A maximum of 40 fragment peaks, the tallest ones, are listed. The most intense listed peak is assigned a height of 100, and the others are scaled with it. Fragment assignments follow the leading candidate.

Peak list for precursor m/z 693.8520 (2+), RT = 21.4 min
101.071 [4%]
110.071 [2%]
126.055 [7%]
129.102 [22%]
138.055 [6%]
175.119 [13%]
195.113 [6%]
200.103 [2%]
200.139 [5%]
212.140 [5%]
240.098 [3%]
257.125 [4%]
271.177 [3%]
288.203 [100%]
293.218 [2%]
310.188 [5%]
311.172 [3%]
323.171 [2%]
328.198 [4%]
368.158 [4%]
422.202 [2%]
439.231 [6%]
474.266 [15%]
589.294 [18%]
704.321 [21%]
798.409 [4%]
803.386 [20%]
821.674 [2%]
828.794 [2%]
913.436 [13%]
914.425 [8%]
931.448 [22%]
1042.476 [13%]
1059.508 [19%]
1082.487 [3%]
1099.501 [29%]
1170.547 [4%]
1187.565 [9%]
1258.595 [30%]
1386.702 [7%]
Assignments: y1 +R at 175.119 | y2 +L at 288.203 | y4 +AD at 474.266 | y5 +D at 589.294 | y6 +D at 704.321 | y7 +V at 803.386 | y8 +Q at 931.448 | y9 +Q at 1059.508 | y10 +Q at 1187.565 | y11 +A at 1258.595 | b2 +KA at 200.139 | b3 +Q at 328.198 | b7 at 798.409 | b8 +D at 913.436 | b10 +AD at 1099.501 | y2-NH3 at 271.177 | y8-NH3 at 914.425 | y9-NH3 at 1042.476 | y10-NH3 at 1170.547 | b3-H2O at 310.188 | b3-NH3 at 311.172 | b4-NH3 at 439.231 | p at 1386.702 | AQ internal at 200.103 | QQ internal at 257.125 | imm(Q) at 101.071
Plausible peptides:
1. KAQQQVDDADLR [99%]
Mods: none
Elemental formula: C56H95N19O22
Calculated mass: 1385.6899 Da
Error: -0.3 ppm
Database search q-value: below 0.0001
Species: Schistosoma mansoni

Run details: Taxon: Schistosoma mansoni. Recorded for this sample: material: esophageal fragment; time: adult, 45 days after mouse infection. Digestion was done with trypsin.